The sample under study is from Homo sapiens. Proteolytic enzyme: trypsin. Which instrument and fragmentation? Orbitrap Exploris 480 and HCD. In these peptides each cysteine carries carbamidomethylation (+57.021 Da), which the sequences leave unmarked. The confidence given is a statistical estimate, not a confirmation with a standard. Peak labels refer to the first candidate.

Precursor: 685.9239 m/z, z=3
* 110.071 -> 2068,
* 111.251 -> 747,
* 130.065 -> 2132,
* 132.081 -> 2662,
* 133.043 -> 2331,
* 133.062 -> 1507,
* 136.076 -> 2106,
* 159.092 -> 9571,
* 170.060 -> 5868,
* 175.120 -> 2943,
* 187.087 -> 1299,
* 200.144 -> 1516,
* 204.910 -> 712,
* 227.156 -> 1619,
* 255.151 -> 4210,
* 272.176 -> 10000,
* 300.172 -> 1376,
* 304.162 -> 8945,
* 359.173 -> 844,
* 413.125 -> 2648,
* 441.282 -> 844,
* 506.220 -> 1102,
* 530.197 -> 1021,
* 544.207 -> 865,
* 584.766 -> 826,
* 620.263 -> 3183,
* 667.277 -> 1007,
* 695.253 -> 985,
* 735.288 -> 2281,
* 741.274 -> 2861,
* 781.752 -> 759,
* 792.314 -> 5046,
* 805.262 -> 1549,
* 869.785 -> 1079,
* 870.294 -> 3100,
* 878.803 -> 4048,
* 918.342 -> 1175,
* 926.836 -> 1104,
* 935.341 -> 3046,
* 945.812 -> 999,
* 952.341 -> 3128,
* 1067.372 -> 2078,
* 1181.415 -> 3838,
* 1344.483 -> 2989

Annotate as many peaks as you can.
y1 +R 175.120; y2 +E 304.162; y4 +SD 506.220; y5 +N 620.263; y6 +D 735.288; y7 +G 792.314; y8 +C 952.341; y9 +D 1067.372; y10 +N 1181.415; y11 +Y 1344.483; y12²⁺ +H 741.274; y14²⁺ +CD 878.803; y15²⁺ +I 935.341; b2 +WI 300.172; y14-H2O²⁺ 869.785; y14-NH3²⁺ 870.294; y15-NH3²⁺ 926.836; b8-NH3²⁺ 544.207; a2 272.176; internal CDH 413.125; internal DHYN 530.197; immonium H 110.071; immonium C(cam) 133.043; immonium Y 136.076; immonium W 159.092

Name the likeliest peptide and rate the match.
WICDHYNDCGDNSDER (99%)

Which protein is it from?
Low-density lipoprotein receptor-related protein 2 (LRP2, P98164), residues 3776 to 3791.

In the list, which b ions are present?
b2.